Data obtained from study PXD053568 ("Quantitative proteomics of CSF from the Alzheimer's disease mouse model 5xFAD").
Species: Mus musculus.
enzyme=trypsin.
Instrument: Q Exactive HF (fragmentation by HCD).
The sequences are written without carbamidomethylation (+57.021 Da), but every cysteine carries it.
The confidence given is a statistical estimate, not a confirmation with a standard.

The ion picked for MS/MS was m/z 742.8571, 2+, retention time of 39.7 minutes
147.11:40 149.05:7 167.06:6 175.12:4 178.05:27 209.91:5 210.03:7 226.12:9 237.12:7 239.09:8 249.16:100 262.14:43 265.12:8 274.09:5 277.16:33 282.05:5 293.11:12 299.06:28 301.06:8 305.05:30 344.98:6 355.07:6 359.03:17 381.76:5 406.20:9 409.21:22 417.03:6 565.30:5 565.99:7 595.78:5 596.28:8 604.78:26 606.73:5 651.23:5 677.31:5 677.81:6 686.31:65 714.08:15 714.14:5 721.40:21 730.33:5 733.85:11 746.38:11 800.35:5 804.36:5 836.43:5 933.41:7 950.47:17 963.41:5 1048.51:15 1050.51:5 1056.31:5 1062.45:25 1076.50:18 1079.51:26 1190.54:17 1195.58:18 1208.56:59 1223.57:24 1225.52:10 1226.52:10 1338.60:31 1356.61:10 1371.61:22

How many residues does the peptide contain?
Residues: 12.

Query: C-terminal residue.
The residue is lysine (K).

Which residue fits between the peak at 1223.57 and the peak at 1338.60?
Gap: 115.03 | Match: aspartate (D) | Residue mass: 115.03

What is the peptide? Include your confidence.
IYEENDRGVFDK [99%]

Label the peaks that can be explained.
147.11 y1+ | 249.16 a2+ | 262.14 y2+ | 265.12 internal YE-CO | 277.16 b2+ | 293.11 internal YE | 406.20 b3+ | 409.21 y3+ | 565.30 y5+ | 595.78 y10-H2O++ | 604.78 y10++ | 677.31 y11-H2O++ | 677.81 y11-NH3++ | 686.31 y11++ | 721.40 y6+ | 733.85 p-H2O++ | 836.43 y7+ | 950.47 y8+ | 1048.51 a9+ | 1076.50 b9+ | 1079.51 y9+ | 1190.54 y10-H2O+ | 1195.58 a10+ | 1208.56 y10+ | 1223.57 b10+ | 1338.60 b11+ | 1371.61 y11+

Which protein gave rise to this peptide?
Secretogranin-3 (Scg3, P47867), residues 162 to 173.

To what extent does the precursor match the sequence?
Against the calculated m/z of 742.8544, the error is +3.6 ppm.